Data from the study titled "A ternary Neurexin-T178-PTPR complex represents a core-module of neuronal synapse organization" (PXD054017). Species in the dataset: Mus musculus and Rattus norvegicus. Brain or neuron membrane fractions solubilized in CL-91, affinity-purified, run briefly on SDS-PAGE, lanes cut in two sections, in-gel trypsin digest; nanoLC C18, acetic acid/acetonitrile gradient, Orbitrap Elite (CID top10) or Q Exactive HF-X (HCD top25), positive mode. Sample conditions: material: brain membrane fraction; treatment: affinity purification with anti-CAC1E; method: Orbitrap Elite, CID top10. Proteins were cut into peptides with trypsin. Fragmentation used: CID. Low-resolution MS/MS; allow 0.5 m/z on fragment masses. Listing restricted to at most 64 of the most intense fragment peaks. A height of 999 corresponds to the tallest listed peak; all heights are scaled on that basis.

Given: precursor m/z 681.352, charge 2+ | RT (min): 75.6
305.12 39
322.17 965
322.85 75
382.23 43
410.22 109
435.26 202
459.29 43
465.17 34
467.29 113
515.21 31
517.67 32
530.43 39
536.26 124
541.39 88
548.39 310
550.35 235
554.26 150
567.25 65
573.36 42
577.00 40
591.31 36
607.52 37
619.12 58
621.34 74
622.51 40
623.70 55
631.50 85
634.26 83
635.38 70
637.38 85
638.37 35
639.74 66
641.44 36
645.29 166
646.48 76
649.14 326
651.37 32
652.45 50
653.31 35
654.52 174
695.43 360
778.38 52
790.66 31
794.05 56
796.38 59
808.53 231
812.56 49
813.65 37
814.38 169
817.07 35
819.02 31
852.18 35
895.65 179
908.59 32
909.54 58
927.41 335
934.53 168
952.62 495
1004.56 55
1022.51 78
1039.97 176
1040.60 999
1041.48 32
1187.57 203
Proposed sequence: (+27.99)-SFFGSLM(+15.99)LLFR [0.90]
Elemental formula: C65H96N14O16S; Explained intensity: 69%; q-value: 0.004; Residues the ladder does not order: S1-F2
Fragment assignments:
| m/z | ion |
|---|---|
| 322.17 | y2 |
| 435.26 | y3 |
| 548.39 | y4 |
| 695.43 | y5 |
| 808.53 | y6 |
| 895.65 | y7 |
| 952.62 | y8 |
| 550.35 | y9(2+) |
| 410.22 | b3 |
| 467.29 | b4 |
| 554.26 | b5 |
| 814.38 | b7 |
| 927.41 | b8 |
| 1040.60 | b9 |
| 1187.57 | b10 |
| 305.12 | y2-NH3 |
| 530.43 | y4-H2O |
| 934.53 | y8-H2O |
| 541.39 | y9-H2O(2+) |
| 536.26 | b5-H2O |
| 796.38 | b7-H2O |
| 909.54 | b8-H2O |
| 1022.51 | b9-H2O |
| 382.23 | a3 |
| 1041.48 | b9 isotope |